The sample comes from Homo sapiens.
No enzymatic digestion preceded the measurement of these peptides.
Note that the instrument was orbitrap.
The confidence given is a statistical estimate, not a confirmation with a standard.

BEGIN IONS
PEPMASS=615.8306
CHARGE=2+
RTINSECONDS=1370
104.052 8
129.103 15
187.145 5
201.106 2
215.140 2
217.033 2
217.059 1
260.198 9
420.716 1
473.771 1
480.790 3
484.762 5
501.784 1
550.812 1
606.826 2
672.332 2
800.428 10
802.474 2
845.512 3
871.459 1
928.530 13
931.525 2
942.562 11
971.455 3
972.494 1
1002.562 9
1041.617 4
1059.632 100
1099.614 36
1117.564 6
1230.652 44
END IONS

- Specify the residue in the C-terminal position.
  It is leucine or isoleucine (L/I).

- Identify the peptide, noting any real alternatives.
  MPAEEREKKL, 99%

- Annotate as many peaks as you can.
  260.20: y2+ +KL
802.47: y6+
931.53: y7+ +E
1002.56: y8+ +A
501.78: y8++
1099.61: y9+ +P
201.11: a2+
606.83: precursor-H2O++
1230.65: precursor+
104.05: immonium M

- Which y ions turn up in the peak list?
  y2, y6, y7, y8 and y9.

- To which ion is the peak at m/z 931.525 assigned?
  Peak at m/z 931.525, assigned y7+: the last 7 residues (EEREKKL), charge 1+.

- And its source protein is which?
  DNA endonuclease RBBP8 (RBBP8, Q99708), residues 823 to 832.

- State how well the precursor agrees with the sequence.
  Since the calculated m/z is 615.8292, the error works out to +2.3 ppm.